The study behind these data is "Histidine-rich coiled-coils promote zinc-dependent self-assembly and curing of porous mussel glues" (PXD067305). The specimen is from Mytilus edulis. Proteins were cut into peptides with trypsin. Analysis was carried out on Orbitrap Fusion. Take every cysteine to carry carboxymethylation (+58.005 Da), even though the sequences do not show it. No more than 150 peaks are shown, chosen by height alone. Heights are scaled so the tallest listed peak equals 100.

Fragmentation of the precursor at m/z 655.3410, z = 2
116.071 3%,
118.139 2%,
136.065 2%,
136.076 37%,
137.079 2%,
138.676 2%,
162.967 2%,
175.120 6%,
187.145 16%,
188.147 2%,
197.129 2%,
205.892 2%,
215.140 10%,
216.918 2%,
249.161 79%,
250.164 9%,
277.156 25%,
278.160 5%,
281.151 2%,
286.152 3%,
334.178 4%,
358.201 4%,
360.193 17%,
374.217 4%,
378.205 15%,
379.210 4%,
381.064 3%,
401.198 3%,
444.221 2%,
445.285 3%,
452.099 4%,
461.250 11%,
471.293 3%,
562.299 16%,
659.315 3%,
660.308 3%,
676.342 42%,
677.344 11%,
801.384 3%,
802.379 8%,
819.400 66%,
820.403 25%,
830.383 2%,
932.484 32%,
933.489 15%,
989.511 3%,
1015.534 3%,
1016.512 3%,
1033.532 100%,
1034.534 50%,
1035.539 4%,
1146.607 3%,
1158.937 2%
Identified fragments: 175.120 [y1+]; 374.217 [y3+]; 461.250 [y4+]; 562.299 [y5+]; 676.342 [y6+]; 819.400 [y7+]; 932.484 [y8+]; 1033.532 [y9+]; 277.156 [b2+]; 378.205 [b3+]; 286.152 [y2-NH3+]; 444.221 [y4-NH3+]; 659.315 [y6-NH3+]; 801.384 [y7-H2O+]; 802.379 [y7-NH3+]; 401.198 [y7-H2O++]; 1016.512 [y9-NH3+]; 360.193 [b3-H2O+]; 249.161 [a2+]; 187.145 [IT-CO internal]; 197.129 [IT-H2O internal]; 215.140 [IT internal]; 358.201 [TLE[Methyl] internal]; 136.076 [imm. Y]; 137.079 [imm. Y 13C]; 188.147 [IT-CO internal 13C]; 250.164 [a2+ 13C]; 278.160 [b2+ 13C]; 379.210 [b3+ 13C]; 677.344 [y6+ 13C]; 820.403 [y7+ 13C]; 933.489 [y8+ 13C]; 1034.534 [y9+ 13C]; 1035.539 [y9+ 13C2]
Candidate: YITLE[Methyl]NTSAQR [0.90]
Elemental formula: C56H92N16O20
Protein's organism: Mytilus edulis